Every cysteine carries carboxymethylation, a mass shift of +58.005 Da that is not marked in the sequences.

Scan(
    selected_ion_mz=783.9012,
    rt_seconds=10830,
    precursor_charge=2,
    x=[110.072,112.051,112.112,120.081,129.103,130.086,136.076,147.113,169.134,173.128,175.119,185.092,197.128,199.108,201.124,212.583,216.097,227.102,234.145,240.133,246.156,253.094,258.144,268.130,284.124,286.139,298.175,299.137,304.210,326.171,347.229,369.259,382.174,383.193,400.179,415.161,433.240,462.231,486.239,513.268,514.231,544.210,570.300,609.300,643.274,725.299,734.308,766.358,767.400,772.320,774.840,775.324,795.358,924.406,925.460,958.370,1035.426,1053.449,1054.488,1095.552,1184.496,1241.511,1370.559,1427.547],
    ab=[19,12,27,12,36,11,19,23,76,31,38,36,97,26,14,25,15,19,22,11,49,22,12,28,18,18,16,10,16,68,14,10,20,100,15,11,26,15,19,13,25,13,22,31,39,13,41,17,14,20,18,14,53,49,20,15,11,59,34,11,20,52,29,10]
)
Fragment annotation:
* 147.113 = y1
* 433.240 = y4
* 570.300 = y5
* 185.092 = b2
* 286.139 = b3
* 400.179 = b4
* 513.268 = b5
* 129.103 = y1-H2O
* 130.086 = y1-NH3
* 268.130 = b3-H2O
* 382.174 = b4-H2O
* 258.144 = a3
* 110.072 = imm H
Interpretation: [+42.0106]-AATNLENQLHSAQK, probability 90%
Monoisotopic mass: 1565.7798 Da; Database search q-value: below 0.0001; Stretches of unproven order: A1-A2, E6-L9, S11-Q13

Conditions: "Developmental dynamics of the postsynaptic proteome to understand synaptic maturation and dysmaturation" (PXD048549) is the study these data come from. The study covers Callithrix jacchus and Mus musculus. Conditions of this sample: health: normal; time: adult; extract: postsynaptic density fraction. Digestion enzyme: trypsin. Note that the data were acquired on Q Exactive HF-X with HCD fragmentation.